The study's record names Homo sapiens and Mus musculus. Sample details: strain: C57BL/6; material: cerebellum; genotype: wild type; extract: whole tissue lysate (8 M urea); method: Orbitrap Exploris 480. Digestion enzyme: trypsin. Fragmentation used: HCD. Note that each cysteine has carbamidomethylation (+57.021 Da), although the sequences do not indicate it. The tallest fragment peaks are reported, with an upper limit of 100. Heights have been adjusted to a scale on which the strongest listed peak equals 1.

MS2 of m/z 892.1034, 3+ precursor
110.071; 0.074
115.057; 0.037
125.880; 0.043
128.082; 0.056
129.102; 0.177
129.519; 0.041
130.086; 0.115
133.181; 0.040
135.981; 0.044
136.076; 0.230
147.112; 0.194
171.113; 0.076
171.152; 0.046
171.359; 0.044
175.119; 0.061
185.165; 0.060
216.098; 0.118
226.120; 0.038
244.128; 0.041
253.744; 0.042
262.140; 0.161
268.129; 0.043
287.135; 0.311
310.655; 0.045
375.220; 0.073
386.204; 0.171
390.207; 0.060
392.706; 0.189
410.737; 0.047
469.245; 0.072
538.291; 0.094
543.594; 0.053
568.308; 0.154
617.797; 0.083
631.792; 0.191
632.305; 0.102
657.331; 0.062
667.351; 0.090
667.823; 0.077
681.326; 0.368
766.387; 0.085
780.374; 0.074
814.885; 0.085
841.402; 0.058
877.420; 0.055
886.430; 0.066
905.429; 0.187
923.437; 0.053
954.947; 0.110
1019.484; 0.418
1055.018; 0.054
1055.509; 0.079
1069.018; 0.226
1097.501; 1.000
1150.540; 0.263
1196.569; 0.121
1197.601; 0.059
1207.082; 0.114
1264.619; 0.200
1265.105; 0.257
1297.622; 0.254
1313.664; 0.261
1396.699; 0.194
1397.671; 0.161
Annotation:
y1+: 147.112
y2+: 262.140
y3+: 375.220
y4+: 538.291
y6+: 766.387
y11+: 1313.664
y11++: 657.331
b6++: 392.706
b10++: 631.792
b11++: 681.326
b13++: 780.374
b15++: 905.429
b16++: 954.947
b17++: 1019.484
b18++: 1069.018
b19++: 1150.540
b20++: 1207.082
b21++: 1264.619
y1-H2O+: 129.102
y1-NH3+: 130.086
y2-H2O+: 244.128
b14-H2O++: 814.885
precursor-NH3+++: 886.430
imm Y: 136.076
Best candidate: IRRNEDEEGYVPTSYVEVYLDK (99%)
Mods: none
Formula: C118H180N30O41
Monoisotopic mass: 2673.2922 Da
Precursor mass error: -1.4 ppm
Matched intensity: 47%
Backbone bonds with an ion: 11 of 21
Species: Mus musculus
Precursor neutral mass: 2673.288 Da
Stretches of unproven order: I1-D6, E7-Y10, P12-T13, S14-Y15